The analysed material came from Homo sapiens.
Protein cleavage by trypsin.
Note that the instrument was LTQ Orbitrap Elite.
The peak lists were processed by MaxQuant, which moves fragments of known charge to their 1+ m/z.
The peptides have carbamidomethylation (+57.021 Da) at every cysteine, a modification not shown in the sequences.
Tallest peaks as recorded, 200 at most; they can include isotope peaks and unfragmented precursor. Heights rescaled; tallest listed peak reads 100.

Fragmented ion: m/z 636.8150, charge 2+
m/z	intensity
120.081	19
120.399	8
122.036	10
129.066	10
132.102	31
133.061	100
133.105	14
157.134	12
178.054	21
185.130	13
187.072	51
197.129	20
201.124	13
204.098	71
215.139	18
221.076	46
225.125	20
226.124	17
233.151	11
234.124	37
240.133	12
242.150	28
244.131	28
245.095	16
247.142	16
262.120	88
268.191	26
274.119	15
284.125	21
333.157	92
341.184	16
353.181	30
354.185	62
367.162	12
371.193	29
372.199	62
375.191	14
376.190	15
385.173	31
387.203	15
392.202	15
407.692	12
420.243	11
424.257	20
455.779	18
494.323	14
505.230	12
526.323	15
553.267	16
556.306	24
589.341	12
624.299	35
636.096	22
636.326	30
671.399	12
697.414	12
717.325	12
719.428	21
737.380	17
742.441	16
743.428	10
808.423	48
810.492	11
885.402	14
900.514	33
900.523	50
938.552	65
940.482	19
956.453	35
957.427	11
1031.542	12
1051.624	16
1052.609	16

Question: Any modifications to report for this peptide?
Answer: No, none.

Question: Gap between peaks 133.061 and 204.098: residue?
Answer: The gap is 71.037, which matches alanine (A), residue mass 71.037.

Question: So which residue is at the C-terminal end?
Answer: It is asparagine (N).

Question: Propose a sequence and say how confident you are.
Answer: NFAPGETPAAIAN (99%)

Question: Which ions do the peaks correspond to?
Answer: {"133.06": "y1", "333.16": "b3", "262.12": "b2", "204.10": "y2", "187.07": "y2-NH3", "234.12": "a2", "956.45": "b10", "385.17": "int. PGET", "371.19": "y4-NH3", "556.31": "y6", "284.13": "int. PGE", "424.26": "int. PAAIA", "120.08": "imm(F)", "940.48": "y10", "245.10": "b2-NH3", "553.27": "int. PGETPA", "341.18": "int. TPAA", "885.40": "b9", "717.33": "b7", "240.13": "int. PAA"}

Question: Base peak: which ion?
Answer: You are looking at y1 at m/z 133.061, which corresponds to the last residue (N), charge 1+.

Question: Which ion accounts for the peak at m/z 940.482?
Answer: The signal at m/z 940.482 is annotated y10: the last 10 residues (PGETPAAIAN), charge 1+.

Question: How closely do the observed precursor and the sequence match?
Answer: Expected m/z 636.8146; deviation +0.7 ppm.

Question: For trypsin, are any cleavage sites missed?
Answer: None present.